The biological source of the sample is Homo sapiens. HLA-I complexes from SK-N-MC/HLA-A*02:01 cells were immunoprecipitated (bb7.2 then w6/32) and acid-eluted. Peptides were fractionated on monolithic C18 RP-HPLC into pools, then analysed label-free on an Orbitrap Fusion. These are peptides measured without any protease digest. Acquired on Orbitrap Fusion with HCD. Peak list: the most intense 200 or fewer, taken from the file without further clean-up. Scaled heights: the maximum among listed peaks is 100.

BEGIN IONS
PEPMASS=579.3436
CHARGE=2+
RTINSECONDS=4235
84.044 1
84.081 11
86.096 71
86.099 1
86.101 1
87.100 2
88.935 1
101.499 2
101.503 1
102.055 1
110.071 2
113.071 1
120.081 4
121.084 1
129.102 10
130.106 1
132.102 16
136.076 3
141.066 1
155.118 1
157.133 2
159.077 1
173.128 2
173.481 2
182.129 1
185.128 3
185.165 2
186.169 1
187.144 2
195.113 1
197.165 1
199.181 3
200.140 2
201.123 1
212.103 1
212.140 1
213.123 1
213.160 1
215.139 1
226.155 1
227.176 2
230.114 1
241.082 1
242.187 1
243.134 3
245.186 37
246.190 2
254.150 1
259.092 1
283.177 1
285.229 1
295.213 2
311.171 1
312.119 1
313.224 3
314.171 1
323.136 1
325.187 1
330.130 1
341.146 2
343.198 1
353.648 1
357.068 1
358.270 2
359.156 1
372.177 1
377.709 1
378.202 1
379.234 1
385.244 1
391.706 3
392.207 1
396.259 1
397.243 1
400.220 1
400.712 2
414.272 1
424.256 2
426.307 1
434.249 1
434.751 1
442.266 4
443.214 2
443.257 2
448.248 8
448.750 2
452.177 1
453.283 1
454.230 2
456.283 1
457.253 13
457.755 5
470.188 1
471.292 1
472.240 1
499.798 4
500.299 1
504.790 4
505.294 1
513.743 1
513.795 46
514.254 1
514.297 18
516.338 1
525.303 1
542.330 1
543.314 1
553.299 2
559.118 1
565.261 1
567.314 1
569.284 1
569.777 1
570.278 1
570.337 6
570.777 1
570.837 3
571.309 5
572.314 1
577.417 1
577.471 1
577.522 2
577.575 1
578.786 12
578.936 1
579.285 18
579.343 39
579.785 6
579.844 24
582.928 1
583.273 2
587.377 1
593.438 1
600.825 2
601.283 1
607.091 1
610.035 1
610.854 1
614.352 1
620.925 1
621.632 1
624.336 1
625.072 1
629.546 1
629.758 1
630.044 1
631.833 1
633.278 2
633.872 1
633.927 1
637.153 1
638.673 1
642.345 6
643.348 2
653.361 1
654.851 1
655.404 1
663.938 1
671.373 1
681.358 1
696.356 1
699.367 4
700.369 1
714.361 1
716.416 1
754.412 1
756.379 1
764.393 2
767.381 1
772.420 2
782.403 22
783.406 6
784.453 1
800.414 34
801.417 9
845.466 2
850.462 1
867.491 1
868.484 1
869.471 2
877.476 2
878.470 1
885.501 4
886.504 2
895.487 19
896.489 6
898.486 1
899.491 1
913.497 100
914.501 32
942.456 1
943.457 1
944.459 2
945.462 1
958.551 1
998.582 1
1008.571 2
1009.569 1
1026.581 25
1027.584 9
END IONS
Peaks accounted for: 132.102 -> y(1) +L; 245.186 -> y(2) +L; 358.270 -> y(3) +I; 516.338 -> y(5) +GT; 587.377 -> y(6) +A; 716.416 -> y(7) +E; 845.466 -> y(8) +E; 958.551 -> y(9) +L; 200.140 -> b(2) +KA; 313.224 -> b(3) +L; 442.266 -> b(4) +E; 571.309 -> b(5) +E; 642.345 -> b(6) +A; 699.367 -> b(7) +G; 800.414 -> b(8) +T; 400.712 -> b(8)^2; 913.497 -> b(9) +I; 457.253 -> b(9)^2; 1026.581 -> b(10) +L; 513.795 -> b(10)^2; 227.176 -> y(2)-18; 182.129 -> b(2)-18; 295.213 -> b(3)-18; 424.256 -> b(4)-18; 553.299 -> b(5)-18; 624.336 -> b(6)-18; 681.358 -> b(7)-18; 782.403 -> b(8)-18; 391.706 -> b(8)-18^2; 895.487 -> b(9)-18; 448.248 -> b(9)-18^2; 1008.571 -> b(10)-18; 504.790 -> b(10)-18^2; 285.229 -> a(3); 414.272 -> a(4); 543.314 -> a(5); 614.352 -> a(6); 671.373 -> a(7); 772.420 -> a(8); 885.501 -> a(9); 998.582 -> a(10); 570.337 -> precursor-18^2; 579.343 -> precursor^2; 141.066 -> int(GT-18); 157.133 -> int(AL-28); 159.077 -> int(GT); 185.128 -> int(AL); 187.144 -> int(TI-28); 212.103 -> int(AGT-18); 215.139 -> int(TI); 230.114 -> int(AGT); 241.082 -> int(EE-18); 243.134 -> int(LE); 259.092 -> int(EE); 312.119 -> int(EEA-18); 314.171 -> int(ALE); 330.130 -> int(EEA); 343.198 -> int(AGTI); 359.156 -> int(EAGT); 372.177 -> int(LEE); 385.244 -> int(GTIL); 443.214 -> int(ALEE); 84.044 -> immonium E-18; 84.081 -> immonium K-17; 86.096 -> immonium L/I; 102.055 -> immonium E; 87.100 -> immonium L/I isotope; 246.190 -> y(2) isotope; 392.207 -> b(8)-18^2 isotope; 448.750 -> b(9)-18^2 isotope; 457.755 -> b(9)^2 isotope; 505.294 -> b(10)-18^2 isotope; 514.297 -> b(10)^2 isotope; 570.837 -> precursor-18^2 isotope; 572.314 -> b(5) isotope; 579.844 -> precursor^2 isotope; 643.348 -> b(6) isotope; 700.369 -> b(7) isotope; 783.406 -> b(8)-18 isotope; 801.417 -> b(8) isotope; 886.504 -> a(9) isotope; 896.489 -> b(9)-18 isotope; 914.501 -> b(9) isotope; 1009.569 -> b(10)-18 isotope; 1027.584 -> b(10) isotope
Matches:
1. KALEEAGTILL: 99%
Modifications: none
Share of listed intensity explained: 79%
Backbone bonds with an ion: 9 of 10
From protein: tRNA endonuclease ANKZF1 (ANKZF1, Q9H8Y5)
Location: 286-296
Organism: Homo sapiens
Precursor neutral mass: 1156.673 Da